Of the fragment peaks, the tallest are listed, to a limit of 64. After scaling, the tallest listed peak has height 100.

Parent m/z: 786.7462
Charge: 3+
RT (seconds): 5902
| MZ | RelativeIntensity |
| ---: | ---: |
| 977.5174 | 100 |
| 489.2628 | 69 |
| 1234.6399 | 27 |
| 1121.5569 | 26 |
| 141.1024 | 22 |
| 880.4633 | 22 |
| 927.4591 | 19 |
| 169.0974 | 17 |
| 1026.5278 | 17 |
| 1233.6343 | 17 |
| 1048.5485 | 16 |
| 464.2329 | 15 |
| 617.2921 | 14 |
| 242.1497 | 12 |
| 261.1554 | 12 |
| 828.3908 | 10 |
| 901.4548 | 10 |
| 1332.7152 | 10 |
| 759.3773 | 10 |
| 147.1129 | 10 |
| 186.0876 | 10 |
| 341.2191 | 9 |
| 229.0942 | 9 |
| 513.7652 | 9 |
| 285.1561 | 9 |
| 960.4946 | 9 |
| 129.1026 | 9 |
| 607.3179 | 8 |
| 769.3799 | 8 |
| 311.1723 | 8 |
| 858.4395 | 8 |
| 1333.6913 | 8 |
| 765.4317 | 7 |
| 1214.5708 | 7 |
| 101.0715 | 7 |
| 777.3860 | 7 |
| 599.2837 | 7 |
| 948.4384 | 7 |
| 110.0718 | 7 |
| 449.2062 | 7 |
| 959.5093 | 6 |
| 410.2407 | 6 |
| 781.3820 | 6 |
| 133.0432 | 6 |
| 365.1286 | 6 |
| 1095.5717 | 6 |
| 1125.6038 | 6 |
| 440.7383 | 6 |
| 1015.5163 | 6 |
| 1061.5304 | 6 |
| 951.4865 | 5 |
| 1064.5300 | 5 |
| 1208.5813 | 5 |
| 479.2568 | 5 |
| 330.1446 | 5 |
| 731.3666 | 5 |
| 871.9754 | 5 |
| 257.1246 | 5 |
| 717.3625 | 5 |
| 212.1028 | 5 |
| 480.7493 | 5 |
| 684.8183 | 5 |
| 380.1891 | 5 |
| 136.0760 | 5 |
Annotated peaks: {"977.5174": "y9", "489.2628": "y9(2+)", "141.1024": "a2", "880.4633": "y8", "927.4591": "b9", "169.0974": "b2", "1026.5278": "b10", "1233.6343": "y12", "1048.5485": "y10", "617.2921": "b6", "261.1554": "y2", "828.3908": "b8", "1332.7152": "y13", "147.1129": "y1", "186.0876": "int GQ", "285.1561": "int VGQ", "960.4946": "y9-NH3", "129.1026": "y1-H2O", "311.1723": "int PNV", "101.0715": "imm(Q)", "599.2837": "b6-H2O", "110.0718": "imm(H)", "449.2062": "int PSYT", "959.5093": "y9-H2O", "410.2407": "int PNVV", "1095.5717": "y21(2+)", "1125.6038": "b11", "440.7383": "y8(2+)", "257.1246": "int GQA", "212.1028": "int PN", "480.7493": "y9-NH3(2+)", "136.0760": "imm(Y)"}
Candidate sequences:
1. PAPSYTPNVVVGQAPPGTNHINK: 0.99
Mods: none
Formula: C105H164N30O32
Calculated mass: 2357.2128 Da
Precursor mass error: +1.7 ppm
Bonds covered: 11 of 22
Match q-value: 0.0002
Species: Gallus gallus
Neutral mass: 2357.217 Da

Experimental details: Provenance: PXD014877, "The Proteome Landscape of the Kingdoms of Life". The peptides come from proteins digested with trypsin. The spectra come from Q Exactive, and fragmentation was by HCD.